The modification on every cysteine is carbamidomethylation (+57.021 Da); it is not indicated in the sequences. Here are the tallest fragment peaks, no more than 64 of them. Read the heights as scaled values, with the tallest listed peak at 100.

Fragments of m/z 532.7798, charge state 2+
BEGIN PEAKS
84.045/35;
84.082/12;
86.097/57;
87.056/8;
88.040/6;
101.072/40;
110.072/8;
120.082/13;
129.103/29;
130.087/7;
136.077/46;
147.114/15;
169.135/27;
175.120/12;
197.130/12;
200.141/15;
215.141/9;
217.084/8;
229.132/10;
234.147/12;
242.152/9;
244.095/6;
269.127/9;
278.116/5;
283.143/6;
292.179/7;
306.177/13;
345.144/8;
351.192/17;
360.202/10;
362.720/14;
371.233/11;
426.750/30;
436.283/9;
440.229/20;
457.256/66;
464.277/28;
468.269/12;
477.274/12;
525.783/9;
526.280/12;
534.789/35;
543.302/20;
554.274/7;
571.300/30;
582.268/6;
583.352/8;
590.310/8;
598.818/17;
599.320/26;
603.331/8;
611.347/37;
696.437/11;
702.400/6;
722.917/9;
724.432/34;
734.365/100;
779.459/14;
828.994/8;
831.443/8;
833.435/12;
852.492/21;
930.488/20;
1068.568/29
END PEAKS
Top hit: QN[+0.9840]LITYPSK
Match probability: 85%
Runners-up: Q[+0.9840]NLITYPSK (5%)
The doubt is over which residue is modified.
Mods: deamidation on N2; Molecular formula: C48H77N11O16; Calculated monoisotopic mass: 1063.5550 Da; Error: -9.3 ppm; Backbone bonds with an ion: 5 of 8; Order not fixed by the main ion series: Q1-N2, L3-T5
Annotation for the leading candidate:
BEGIN PEAKS
84.045/35 (imm(Q-NH3));
84.082/12 (imm(K-NH3));
86.097/57 (imm(L/I));
87.056/8 (unassigned);
88.040/6 (unassigned);
101.072/40 (a1);
110.072/8 (unassigned);
120.082/13 (unassigned);
129.103/29 (y1-H2O);
130.087/7 (y1-NH3);
136.077/46 (imm(Y));
147.114/15 (y1);
169.135/27 (unassigned);
175.120/12 (unassigned);
197.130/12 (unassigned);
200.141/15 (unassigned);
215.141/9 (unassigned);
217.084/8 (unassigned);
229.132/10 (unassigned);
234.147/12 (y2);
242.152/9 (unassigned);
244.095/6 (b2);
269.127/9 (unassigned);
278.116/5 (unassigned);
283.143/6 (unassigned);
292.179/7 (unassigned);
306.177/13 (unassigned);
345.144/8 (unassigned);
351.192/17 (unassigned);
360.202/10 (unassigned);
362.720/14 (unassigned);
371.233/11 (unassigned);
426.750/30 (unassigned);
436.283/9 (unassigned);
440.229/20 (unassigned);
457.256/66 (unassigned);
464.277/28 (unassigned);
468.269/12 (unassigned);
477.274/12 (unassigned);
525.783/9 (unassigned);
526.280/12 (unassigned);
534.789/35 (unassigned);
543.302/20 (unassigned);
554.274/7 (b5-NH3);
571.300/30 (b5);
582.268/6 (unassigned);
583.352/8 (unassigned);
590.310/8 (unassigned);
598.818/17 (unassigned);
599.320/26 (unassigned);
603.331/8 (unassigned);
611.347/37 (unassigned);
696.437/11 (unassigned);
702.400/6 (unassigned);
722.917/9 (unassigned);
724.432/34 (unassigned);
734.365/100 (b6);
779.459/14 (unassigned);
828.994/8 (unassigned);
831.443/8 (b7);
833.435/12 (unassigned);
852.492/21 (unassigned);
930.488/20 (unassigned);
1068.568/29 (unassigned)
END PEAKS

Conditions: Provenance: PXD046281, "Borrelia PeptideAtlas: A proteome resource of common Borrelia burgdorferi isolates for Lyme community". The sample comes from Borreliella burgdorferi. The sample: run type: fraction series; strain: B31-5A4; extract: total proteome, high pH reversed-phase fractionation; fraction: fraction 13.